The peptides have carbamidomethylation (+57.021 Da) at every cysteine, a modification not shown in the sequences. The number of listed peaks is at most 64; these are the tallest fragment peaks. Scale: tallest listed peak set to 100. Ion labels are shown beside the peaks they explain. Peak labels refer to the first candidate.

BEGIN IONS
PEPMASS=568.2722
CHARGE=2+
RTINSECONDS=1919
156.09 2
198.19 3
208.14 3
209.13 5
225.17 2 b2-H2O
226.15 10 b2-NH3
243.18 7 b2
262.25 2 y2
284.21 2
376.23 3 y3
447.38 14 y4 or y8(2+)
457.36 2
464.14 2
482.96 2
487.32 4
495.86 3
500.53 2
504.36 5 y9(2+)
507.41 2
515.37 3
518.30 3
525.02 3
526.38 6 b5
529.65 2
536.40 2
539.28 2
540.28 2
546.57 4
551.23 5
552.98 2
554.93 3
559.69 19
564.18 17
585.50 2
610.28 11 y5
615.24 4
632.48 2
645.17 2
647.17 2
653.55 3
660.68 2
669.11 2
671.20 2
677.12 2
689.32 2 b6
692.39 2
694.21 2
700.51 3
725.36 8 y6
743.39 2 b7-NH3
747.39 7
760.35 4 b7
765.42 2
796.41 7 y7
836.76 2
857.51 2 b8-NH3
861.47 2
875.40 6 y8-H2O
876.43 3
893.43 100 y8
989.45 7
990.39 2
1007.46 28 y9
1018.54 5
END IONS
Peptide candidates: {"KNPADYANDK": 0.99}
Calculated monoisotopic mass: 1134.5306 Da
Precursor error: -0.6 ppm
Cleavages seen: 8 of 9
Organism: Pogona vitticeps
Order not fixed by the main ion series: D9-K10

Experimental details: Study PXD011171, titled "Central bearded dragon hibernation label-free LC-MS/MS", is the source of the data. The sample comes from Pogona vitticeps. Enzymatic digestion was performed using trypsin. Instrument | Orbitrap Fusion Lumos. Fragment tolerance: 0.5 m/z.